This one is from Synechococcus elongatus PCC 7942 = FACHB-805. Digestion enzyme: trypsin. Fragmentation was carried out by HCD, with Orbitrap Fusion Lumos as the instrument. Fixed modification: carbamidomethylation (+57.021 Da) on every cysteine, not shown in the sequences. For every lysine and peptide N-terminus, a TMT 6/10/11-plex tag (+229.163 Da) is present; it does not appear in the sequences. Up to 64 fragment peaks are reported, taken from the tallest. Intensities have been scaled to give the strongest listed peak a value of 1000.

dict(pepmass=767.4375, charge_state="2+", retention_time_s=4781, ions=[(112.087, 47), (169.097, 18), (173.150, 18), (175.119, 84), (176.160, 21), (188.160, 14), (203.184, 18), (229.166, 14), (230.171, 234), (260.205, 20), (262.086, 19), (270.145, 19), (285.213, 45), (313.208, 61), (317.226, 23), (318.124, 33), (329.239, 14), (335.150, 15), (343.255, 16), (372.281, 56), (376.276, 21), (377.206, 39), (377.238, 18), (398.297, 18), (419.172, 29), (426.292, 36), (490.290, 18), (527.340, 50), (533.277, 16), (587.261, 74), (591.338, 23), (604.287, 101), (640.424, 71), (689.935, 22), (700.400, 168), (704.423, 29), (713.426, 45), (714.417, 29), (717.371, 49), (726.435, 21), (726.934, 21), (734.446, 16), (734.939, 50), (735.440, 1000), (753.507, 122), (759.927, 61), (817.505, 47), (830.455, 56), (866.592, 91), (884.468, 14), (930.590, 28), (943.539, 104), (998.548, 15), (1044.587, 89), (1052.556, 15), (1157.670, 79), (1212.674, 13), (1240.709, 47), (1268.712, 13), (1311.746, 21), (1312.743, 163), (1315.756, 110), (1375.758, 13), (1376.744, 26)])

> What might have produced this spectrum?
M[Oxidation]LTLLLPATCR
Estimated probability: 99%

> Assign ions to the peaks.
112.087 immonium R-NH3 | 175.119 y1 | 230.171 tag ion | 270.145 internal PAT | 318.124 y2-NH3 | 335.150 y2 | 377.206 b1 | 419.172 y3-NH3 | 426.292 b2-CH4SO | 490.290 b2 | 527.340 b3-CH4SO | 587.261 y5-NH3 | 591.338 b3 | 604.287 y5 | 640.424 b4-CH4SO | 704.423 b4 | 717.371 y6 | 735.440 parent-CH4SO^2+ | 753.507 b5-CH4SO | 817.505 b5 | 830.455 y7 | 866.592 b6-CH4SO | 930.590 b6 | 943.539 y8 | 1044.587 y9 | 1157.670 y10

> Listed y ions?
y1, y2, y5, y6, y7, y8, y9 and y10.

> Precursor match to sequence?
The calculated m/z equals 767.4383; accordingly, the error equals -1.1 ppm.

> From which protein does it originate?
Mov34/MPN/PAD-1 (Synpcc7942_0159, Q31RX8), residues 1 to 11.

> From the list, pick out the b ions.
b1, b2, b3, b4, b5 and b6.